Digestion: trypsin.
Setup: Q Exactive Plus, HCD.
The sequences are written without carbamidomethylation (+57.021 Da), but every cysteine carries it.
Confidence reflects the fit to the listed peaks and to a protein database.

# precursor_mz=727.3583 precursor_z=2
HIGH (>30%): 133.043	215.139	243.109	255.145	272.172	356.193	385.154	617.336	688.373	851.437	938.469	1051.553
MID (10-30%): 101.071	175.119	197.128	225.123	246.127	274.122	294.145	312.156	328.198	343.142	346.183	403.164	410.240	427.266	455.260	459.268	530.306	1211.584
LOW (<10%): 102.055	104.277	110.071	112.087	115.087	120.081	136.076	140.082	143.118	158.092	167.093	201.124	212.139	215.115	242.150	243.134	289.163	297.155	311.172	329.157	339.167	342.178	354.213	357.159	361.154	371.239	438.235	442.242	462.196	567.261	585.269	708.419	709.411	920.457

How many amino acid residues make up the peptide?
14 residues long.

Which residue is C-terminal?
R (arginine).

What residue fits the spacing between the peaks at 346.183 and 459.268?
The residue matching the gap of 113.085 is leucine or isoleucine (L/I), residue mass 113.084.

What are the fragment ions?
102.06 a1, 112.09 immonium R-NH3, 133.04 immonium C(cam), 136.08 immonium Y, 158.09 y1-NH3, 175.12 y1, 201.12 int(LS), 215.12 y2-NH3, 215.14 a2, 225.12 b2-H2O, 242.15 int(AIG), 243.13 b2, 246.13 int(LC-CO), 274.12 int(LC), 289.16 y3, 329.16 y4-NH3, 343.14 int(CLS-H2O), 346.18 y4, 361.15 int(CLS), 385.15 b3-H2O, 403.16 b3, 442.24 y5-NH3, 459.27 y5, 530.31 y6, 585.27 b5-H2O, 617.34 y7, 688.37 y8, 851.44 y9, 920.46 y10-H2O, 938.47 y10, 1051.55 y11, 1211.58 y12

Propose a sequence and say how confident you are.
ELCLSYASAIGGGR
Probability: 99%

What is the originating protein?
Ketol-acid reductoisomerase (NADP(+)) (ilvC, A0A177NXY8, Methylomonas koyamae), residues 162 to 175.

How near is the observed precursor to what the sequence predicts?
The error is -0.7 ppm, given a calculated m/z of 727.3588.

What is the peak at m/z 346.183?
The annotation at m/z 346.183 is y4, which stands for the last 4 residues (GGGR), charge 1+.

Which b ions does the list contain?
b2 and b3.